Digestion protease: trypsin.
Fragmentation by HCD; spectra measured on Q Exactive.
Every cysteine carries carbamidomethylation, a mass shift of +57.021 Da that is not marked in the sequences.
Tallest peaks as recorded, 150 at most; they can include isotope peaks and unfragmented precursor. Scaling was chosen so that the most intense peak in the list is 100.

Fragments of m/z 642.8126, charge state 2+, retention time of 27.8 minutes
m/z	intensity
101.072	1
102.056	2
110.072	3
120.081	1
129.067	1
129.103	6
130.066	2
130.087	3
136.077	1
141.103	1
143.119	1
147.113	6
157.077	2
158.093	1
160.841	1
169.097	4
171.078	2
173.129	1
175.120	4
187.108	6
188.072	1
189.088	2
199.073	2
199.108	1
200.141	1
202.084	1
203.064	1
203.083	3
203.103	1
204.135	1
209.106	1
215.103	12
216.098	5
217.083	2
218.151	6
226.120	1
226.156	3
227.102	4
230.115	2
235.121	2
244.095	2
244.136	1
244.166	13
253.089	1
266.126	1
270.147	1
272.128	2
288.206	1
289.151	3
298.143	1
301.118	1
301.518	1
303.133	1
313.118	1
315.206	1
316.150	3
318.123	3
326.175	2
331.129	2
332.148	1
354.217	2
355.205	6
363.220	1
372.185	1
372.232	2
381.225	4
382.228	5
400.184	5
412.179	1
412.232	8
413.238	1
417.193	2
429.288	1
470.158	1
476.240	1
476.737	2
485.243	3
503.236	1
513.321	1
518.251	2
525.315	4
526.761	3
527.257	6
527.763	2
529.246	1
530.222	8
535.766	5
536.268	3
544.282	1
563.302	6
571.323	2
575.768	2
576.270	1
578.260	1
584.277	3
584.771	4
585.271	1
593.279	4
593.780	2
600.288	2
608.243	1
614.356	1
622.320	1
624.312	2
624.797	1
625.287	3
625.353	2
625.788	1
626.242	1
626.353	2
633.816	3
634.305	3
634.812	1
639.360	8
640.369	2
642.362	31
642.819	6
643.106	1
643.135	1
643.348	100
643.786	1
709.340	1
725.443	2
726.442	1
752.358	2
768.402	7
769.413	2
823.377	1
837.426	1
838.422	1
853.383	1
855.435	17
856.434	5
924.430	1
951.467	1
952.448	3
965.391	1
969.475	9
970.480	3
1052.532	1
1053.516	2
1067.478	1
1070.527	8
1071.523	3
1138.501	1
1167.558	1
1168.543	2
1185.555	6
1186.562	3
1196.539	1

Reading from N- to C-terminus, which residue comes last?
Lysine, symbol K.

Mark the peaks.
147.113 y(1) +K | 218.151 y(2) +A | 412.232 y(4) +GH | 525.315 y(5) +L | 639.360 y(6) +N | 768.402 y(7) +E | 855.435 y(8) +S | 969.475 y(9) +N | 485.243 y(9)++ | 1070.527 y(10) +T | 535.766 y(10)++ | 1185.555 y(11) +D | 593.279 y(11)++ | 215.103 b(2) +VD | 316.150 b(3) +T | 1067.478 b(10) | 129.103 y(1)-H2O | 130.087 y(1)-NH3 | 200.141 y(2)-H2O | 837.426 y(8)-H2O | 951.467 y(9)-H2O | 952.448 y(9)-NH3 | 476.240 y(9)-H2O++ | 526.761 y(10)-H2O++ | 527.257 y(10)-NH3++ | 584.277 y(11)-H2O++ | 584.771 y(11)-NH3++ | 298.143 b(3)-H2O | 187.108 a(2) | 634.305 p-NH3++ | 642.819 p++ | 189.088 internal DT-CO | 199.073 internal DT-H2O | 202.084 internal NS | 209.106 internal HA | 216.098 internal TN | 217.083 internal DT | 244.095 internal EN | 266.126 internal GHA | 303.133 internal TNS | 102.056 imm(E) | 110.072 imm(H) | 413.238 y(4) M+1 | 527.763 y(10)-NH3++ M+1 | 536.268 y(10)++ M+1 | 585.271 y(11)-NH3++ M+1 | 593.780 y(11)++ M+1 | 634.812 p-NH3++ M+1 | 640.369 y(6) M+1 | 856.434 y(8) M+1 | 970.480 y(9) M+1 | 1071.523 y(10) M+1 | 1186.562 y(11) M+1

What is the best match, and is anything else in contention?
{"VDTNSENLGHAK": "secure"}

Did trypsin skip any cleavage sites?
Count: 0.

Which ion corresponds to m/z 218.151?
That's y(2) at m/z 218.151, in other words the last 2 residues (AK), charge 1+.